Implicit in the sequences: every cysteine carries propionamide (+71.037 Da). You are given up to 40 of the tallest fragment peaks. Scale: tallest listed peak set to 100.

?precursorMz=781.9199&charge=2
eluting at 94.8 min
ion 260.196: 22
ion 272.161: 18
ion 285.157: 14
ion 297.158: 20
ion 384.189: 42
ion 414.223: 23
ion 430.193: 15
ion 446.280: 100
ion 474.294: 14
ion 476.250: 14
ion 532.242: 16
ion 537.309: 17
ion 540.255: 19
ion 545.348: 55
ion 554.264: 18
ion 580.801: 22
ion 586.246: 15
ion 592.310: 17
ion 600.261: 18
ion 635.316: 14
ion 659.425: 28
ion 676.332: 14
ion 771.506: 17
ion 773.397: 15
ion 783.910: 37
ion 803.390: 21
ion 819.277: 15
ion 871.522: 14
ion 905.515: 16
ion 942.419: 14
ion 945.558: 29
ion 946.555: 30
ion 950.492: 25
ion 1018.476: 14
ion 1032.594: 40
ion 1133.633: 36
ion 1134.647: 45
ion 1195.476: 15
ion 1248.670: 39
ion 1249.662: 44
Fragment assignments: y(2) at 260.196, b(4)-H2O at 297.158, b(5) at 430.193, y(3) at 446.280, y(4) at 545.348, b(7)-H2O at 600.261, y(6) at 771.506, precursor-NH3^2+ at 773.397, y(7) at 945.558, y(7) 13C at 946.555, b(10) at 1018.476, y(8) at 1032.594, y(9) at 1133.633, y(10) at 1248.670
Putative peptide: SGGLDTSCILVWLK [confident]
Modifications: only the fixed ones
Formula: C70H115N17O21S
Monoisotopic mass: 1561.8174 Da
Precursor mass error: +5.0 ppm
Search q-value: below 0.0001
Protein match: Argininosuccinate synthase (ASS1, P00966)
Position in protein: 12-25
Taxon: Homo sapiens
Precursor neutral mass: 1561.825 Da
Specificity: one end was not made by the enzyme

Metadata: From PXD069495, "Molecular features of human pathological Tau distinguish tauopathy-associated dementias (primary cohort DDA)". Origin (species): Homo sapiens. Sample details: material: cerebral cortex; clinical group: chronic traumatic encephalopathy; extract: sarkosyl-insoluble fraction. Enzymatic digestion was performed using trypsin. Instrument of acquisition: timsTOF Pro.